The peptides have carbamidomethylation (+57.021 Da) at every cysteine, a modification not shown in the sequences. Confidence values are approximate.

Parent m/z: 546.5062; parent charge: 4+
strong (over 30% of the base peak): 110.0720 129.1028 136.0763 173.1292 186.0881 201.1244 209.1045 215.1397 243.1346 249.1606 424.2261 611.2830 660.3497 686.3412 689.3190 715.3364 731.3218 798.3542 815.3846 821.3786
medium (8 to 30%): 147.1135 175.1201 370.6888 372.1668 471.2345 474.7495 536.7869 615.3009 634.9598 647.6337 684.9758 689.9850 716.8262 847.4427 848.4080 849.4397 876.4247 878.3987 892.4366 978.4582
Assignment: LEGGANPDAKDHYEATAMHR
Reliability: 90%
Modified residues: none
Monoisotopic mass: 2181.9862 Da
Precursor mass error: +4.4 ppm
Matched intensity: 45%
From protein: 26S proteasome non-ATPase regulatory subunit 10 (PSMD10, O75832)
Residues: 126-145
Organism: Homo sapiens
Neutral mass: 2181.996 Da
Order not shown by the fragments: L1-E2, G3-A5, P7-D8, A9-H12, T16-H19
Identified fragments: 110.0720 -> H immonium; 136.0763 -> Y immonium; 175.1201 -> y1; 186.0881 -> internal AN; 215.1397 -> a2; 243.1346 -> b2; 615.3009 -> y5; 647.6337 -> y18^3+; 686.3412 -> y6; 715.3364 -> y12^2+; 798.3542 -> y7-NH3; 815.3846 -> y7; 821.3786 -> y14^2+; 878.3987 -> y15^2+; 978.4582 -> y8

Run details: The sample analysed here came from Homo sapiens. Fragmentation: HCD.